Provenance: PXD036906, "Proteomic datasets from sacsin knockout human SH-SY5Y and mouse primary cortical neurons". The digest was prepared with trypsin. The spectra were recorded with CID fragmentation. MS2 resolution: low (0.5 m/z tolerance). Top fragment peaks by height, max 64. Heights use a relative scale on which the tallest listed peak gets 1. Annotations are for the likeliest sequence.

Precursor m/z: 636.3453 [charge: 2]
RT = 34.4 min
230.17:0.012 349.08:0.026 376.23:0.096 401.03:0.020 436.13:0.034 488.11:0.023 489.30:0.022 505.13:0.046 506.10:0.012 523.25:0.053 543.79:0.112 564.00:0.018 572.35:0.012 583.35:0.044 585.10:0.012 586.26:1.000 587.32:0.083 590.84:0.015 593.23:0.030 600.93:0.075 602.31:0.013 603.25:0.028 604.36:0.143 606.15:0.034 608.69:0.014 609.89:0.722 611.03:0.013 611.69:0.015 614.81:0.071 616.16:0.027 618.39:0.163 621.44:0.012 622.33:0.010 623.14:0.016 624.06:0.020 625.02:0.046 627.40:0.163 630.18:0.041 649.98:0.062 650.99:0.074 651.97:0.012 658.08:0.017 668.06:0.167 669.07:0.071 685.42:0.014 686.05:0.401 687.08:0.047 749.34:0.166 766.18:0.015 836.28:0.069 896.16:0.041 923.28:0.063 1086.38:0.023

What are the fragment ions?
349.08: b3, 376.23: y1, 436.13: b4, 505.13: b5-H2O, 523.25: b5, 543.79: y7++, 586.26: y3, 587.32: y3 isotope, 627.40: p-H2O++, 668.06: b6-H2O, 686.05: b6, 687.08: b6 isotope, 749.34: y4, 836.28: y5, 896.16: b8, 923.28: y6, 1086.38: y7

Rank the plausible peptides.
GQYSSYPIK[+229.1629] (0.99)

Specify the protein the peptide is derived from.
Protein transport protein Sec61 subunit alpha isoform 2 (Sec61a2, Q9JLR1), residues 274 to 282.

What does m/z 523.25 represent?
m/z 523.25 is b5: the first 5 residues (GQYSS), charge 1+.